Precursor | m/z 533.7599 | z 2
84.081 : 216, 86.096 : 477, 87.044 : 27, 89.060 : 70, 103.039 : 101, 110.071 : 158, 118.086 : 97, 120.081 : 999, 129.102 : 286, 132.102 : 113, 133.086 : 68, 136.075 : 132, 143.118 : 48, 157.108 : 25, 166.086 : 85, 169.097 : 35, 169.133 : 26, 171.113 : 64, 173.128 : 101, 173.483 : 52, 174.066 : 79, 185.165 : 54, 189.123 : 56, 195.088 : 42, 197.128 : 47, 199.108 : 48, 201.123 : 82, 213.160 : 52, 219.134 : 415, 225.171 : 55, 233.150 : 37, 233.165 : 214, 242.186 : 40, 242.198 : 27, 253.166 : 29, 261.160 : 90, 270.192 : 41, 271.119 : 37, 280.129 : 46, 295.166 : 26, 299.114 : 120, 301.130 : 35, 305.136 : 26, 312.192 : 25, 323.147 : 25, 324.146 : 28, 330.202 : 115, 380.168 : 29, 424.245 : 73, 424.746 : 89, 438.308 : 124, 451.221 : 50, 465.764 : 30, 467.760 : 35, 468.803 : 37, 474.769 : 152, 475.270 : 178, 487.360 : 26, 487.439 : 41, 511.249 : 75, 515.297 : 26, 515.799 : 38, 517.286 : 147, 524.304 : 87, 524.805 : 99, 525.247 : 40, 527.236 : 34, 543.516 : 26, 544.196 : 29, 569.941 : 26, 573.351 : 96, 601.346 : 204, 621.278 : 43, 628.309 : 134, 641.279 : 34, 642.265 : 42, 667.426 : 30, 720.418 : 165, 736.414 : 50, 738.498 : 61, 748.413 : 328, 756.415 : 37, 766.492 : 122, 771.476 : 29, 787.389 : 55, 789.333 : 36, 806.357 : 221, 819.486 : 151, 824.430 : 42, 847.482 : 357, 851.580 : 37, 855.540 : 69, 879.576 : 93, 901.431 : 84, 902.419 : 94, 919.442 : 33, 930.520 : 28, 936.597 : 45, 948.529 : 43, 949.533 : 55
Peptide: FLGQHGFNF
Confidence: 95%
Lower-ranked matches: none close
PTMs: none
Calculated mass: 1065.5032 Da
Mass error: +1.9 ppm
Explained intensity: 30%
Backbone bonds with an ion: 5 of 8
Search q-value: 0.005
Residues the ladder does not order: G3-Q4, H5-F7
Marked peaks:
imm L/I	86.096
imm H	110.071
imm F	120.081
y1	166.086
a2	233.165
b2	261.160
y2	280.129
internal GQH	323.147
internal GQHG	380.168
b8^2	451.221
p-NH3^2	525.247
y5	621.278
b7	787.389
y7-NH3	789.333
y7	806.357
b8	901.431
y8-NH3	902.419
y8	919.442
Apparently also in the isolation window: RIPAYFVTV, 2+, precursor 533.31. Ions: y1 118.086, y2 219.134, b2 270.192, b5 601.346, b6 748.413, b7 847.482, b8 948.529

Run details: The biological source of the sample is Homo sapiens. Sample conditions: run type: fraction series; strain: SK-N-MC expressing HLA-A*02:01; material: cells; health: Ewing sarcoma; treatment: interferon gamma; dose: 100 IU/mL; time: 24 h; extract: HLA class I peptides (bb7.2 immunoprecipitation); fraction: 7. The workflow contained no protease digestion step. The peptide ions were fragmented by HCD; the mass spectrometer was Orbitrap Fusion.